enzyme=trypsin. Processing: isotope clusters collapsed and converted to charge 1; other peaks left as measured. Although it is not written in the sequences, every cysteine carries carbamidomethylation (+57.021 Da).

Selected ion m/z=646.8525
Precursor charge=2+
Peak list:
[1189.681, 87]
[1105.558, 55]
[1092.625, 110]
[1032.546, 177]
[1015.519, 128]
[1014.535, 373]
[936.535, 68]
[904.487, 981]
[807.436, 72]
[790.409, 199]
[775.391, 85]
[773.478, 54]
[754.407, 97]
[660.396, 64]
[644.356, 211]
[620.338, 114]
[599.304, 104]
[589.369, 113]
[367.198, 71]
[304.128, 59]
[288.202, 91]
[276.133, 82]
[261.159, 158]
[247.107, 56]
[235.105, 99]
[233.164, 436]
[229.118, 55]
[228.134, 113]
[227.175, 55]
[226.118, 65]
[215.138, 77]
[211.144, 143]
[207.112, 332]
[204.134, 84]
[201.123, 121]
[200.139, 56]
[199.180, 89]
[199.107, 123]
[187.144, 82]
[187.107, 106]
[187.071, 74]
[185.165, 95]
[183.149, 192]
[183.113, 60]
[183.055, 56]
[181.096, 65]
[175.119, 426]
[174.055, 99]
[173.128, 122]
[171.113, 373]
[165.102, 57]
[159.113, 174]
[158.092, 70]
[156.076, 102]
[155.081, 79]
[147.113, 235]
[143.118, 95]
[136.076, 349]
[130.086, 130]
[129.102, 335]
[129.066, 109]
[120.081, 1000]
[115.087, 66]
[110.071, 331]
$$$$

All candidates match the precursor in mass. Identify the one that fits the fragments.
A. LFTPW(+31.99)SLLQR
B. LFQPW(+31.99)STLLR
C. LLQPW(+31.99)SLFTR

Best fit: B

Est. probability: 90%
Interpreted peaks: y1 175.119 | y2 288.202 | y5 589.369 | y6 807.436 | y7 904.487 | y8 1032.546 | b2 261.159 | y1-NH3 158.092 | y6-NH3 790.409 | y8-H2O 1014.535 | y8-NH3 1015.519 | a2 233.164 | int TL-CO 187.144 | int LL-CO 199.180 | int TL 215.138 | int QP 226.118 | int LL 227.175 | int FQ 276.133 | imm. F 120.081